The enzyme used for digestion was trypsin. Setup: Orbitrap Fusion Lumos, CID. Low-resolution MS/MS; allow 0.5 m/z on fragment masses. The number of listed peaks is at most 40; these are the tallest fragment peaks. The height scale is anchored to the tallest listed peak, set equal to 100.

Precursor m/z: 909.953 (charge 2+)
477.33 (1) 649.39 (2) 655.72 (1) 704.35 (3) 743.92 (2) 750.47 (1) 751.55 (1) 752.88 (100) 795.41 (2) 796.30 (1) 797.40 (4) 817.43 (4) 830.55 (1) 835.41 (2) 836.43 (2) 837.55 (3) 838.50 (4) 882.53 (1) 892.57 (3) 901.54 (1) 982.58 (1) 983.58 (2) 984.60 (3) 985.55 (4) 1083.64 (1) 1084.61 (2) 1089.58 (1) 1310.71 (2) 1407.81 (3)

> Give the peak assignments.
* 477.33 = y2
* 649.39 = y4
* 750.47 = y5
* 752.88 = y12²⁺
* 817.43 = b8-H2O
* 835.41 = b8
* 837.55 = y6
* 984.60 = y7

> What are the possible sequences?
GEEPPPEVFSTGDTK[TMT6plex]
Estimated confidence: 99%

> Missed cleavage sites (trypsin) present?
The peptide contains none.

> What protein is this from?
AT-rich interactive domain-containing protein 1B (ARID1B, Q8NFD5), residues 1229 to 1243.

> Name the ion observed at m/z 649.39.
That's y4 at m/z 649.39, in other words the last 4 residues (GDTK), charge 1+.